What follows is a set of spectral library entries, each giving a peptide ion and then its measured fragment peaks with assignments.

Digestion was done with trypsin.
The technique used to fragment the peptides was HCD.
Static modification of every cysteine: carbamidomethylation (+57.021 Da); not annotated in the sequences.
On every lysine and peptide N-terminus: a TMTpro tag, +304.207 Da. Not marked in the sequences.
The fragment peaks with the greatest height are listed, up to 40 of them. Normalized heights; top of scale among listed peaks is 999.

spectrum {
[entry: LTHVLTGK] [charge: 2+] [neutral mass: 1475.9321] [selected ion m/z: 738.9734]
mass         RA           label
114.09       106
120.08       245
175.12       123
221.13       887
230.17       159
249.12       259
259.07       122
276.17       999
305.21       155          cleaved tag
378.17       89
390.30       144          a1
391.19       122
418.30       388          b1
451.32       100          y1
461.13       88
490.26       149
508.34       260          y2
519.35       255          b2
603.35       142
609.39       340          y3
628.41       128          a3
638.40       73           b3-18
656.41       485          b3
722.47       450          y4
727.48       135          a4
750.41       263
755.47       406          b4
821.54       197          y5
865.44       120
868.56       218          b5
952.47       277
958.60       138          y6
1035.51      163
1059.65      136          y7
1164.56      161
1315.81      84
1316.81      199
1319.82      213
1320.82      230
1321.82      247
}
Posterior probability: 99%

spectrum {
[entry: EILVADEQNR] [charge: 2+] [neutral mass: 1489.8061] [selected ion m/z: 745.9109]
mass         RA           label
110.07       90
175.12       278          y1
230.17       290
233.18       126
272.14       113          y2-17
305.21       177          cleaved tag
406.26       110          a1
417.22       235          y3
434.26       602          b1
451.32       210
508.34       351
533.33       226
546.26       999          y4
547.34       245          b2
603.89       301
621.43       186
646.41       191
660.43       376          b3
705.94       114
732.33       118          y6
733.44       169
758.49       137
759.49       220          b4
831.40       115          y7
842.51       90
845.52       172
870.50       248
944.48       179          y8
945.56       187          b6
983.59       136
1057.56      252          y9
1261.64      104
1312.64      96
1313.65      100
1316.66      88
1318.67      106
1329.67      303
1330.66      633
1333.67      494
1335.68      535
}
Posterior probability: 99%

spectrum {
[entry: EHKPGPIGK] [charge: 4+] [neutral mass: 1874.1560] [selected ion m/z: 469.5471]
mass         RA           label
110.07       629          imm(H)
155.08       264          int. PG
183.15       337          int. PI-28
211.14       49           int. PI
230.17       96
233.18       42
240.17       53
252.13       64           int. PGP
272.16       123
286.16       241          b2(2+)
305.21       538          cleaved tag
325.88       95
335.21       120          b3(3+)
337.22       121
338.18       73
359.74       100          y4(2+)
386.57       125          b5(3+)
388.29       557
405.31       40
406.26       73           a1
434.26       622          b1
436.78       55           y6(2+)
451.32       164          y1
461.30       48
488.32       239
501.81       62
502.31       601          b3(2+)
507.34       56
508.34       999          y2
543.32       91           a2
571.32       185          b2
579.35       99           b5(2+)
588.34       198
621.43       263          y3
718.48       100          y4
775.50       137          y5
843.48       52
846.49       56
848.50       42
872.55       69           y6
}
Posterior probability: 99%